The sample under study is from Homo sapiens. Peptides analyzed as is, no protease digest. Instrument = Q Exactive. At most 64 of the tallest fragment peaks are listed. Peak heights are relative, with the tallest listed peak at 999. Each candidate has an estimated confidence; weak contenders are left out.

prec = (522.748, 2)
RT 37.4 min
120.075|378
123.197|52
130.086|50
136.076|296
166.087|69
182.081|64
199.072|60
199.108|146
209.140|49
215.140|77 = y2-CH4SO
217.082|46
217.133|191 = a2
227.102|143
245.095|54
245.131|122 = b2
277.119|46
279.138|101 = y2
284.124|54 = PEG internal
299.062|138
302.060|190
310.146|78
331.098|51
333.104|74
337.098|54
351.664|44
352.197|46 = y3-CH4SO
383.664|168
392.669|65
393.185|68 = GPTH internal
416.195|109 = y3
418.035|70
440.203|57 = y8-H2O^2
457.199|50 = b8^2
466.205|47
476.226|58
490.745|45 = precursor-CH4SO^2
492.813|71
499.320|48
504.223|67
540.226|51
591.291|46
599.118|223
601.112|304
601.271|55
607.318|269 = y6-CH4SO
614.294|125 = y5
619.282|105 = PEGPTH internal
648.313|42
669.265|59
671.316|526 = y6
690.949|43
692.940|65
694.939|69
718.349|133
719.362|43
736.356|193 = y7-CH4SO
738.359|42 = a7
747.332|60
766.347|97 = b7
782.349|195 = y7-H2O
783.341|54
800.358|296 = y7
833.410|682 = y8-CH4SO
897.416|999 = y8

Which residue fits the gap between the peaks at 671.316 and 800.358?
The peaks are 129.042 apart, matching glutamate (E) with residue mass 129.043.

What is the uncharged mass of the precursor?
First m/z − 1.00728, then × 2: 1043.481 Da.

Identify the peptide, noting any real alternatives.
1. FPEGPTHM[Oxidation]L	99%

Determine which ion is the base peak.
At m/z 897.416: y8, corresponding to the last 8 residues (PEGPTHML), charge 1+.